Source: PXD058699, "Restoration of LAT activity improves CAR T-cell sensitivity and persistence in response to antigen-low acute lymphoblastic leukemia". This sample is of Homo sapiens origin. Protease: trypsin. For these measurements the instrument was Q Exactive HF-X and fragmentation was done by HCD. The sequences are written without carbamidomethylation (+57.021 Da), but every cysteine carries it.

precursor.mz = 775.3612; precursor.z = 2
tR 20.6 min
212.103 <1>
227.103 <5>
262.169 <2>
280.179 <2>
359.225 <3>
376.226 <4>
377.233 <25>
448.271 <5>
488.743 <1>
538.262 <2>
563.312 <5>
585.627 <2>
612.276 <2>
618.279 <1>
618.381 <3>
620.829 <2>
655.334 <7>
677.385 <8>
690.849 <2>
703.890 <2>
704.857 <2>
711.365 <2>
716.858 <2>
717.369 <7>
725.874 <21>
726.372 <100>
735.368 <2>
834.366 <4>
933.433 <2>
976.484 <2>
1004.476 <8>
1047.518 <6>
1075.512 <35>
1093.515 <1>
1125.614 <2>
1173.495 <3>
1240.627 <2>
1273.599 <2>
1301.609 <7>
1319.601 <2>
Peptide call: AAS[Phospho]DTER[Label:13C(6)]DGLAPEK[Label:2H(4)] (prob. 0.99)
Modifications: phosphorylation on S3, a heavy SILAC label on R7 and a SILAC label on K14
Calculated mass: 1548.7066 Da
Mass error: +0.8 ppm
Intensity explained: 77%
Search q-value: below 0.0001
Source protein: Arginine/serine-rich coiled-coil protein 2 (RSRC2, Q7L4I2)
Species: Homo sapiens
Peak assignments: b3-H3PO4 212.10; int. PE 227.10; y2-H2O 262.17; y2 280.18; y3-H2O 359.23; y3 377.23; y4 448.27; b11-H3PO4^2+ 538.26; y10^2+ 563.31; y6 618.38; y11^2+ 620.83; y12-H3PO4^2+ 655.33; y13-H3PO4^2+ 690.85; prec-H3PO4^2+ 726.37; b8-H3PO4 834.37; b10-H3PO4 1004.48; b11-H3PO4 1075.51; y10 1125.61; b11 1173.50; y11 1240.63; b13-H3PO4 1301.61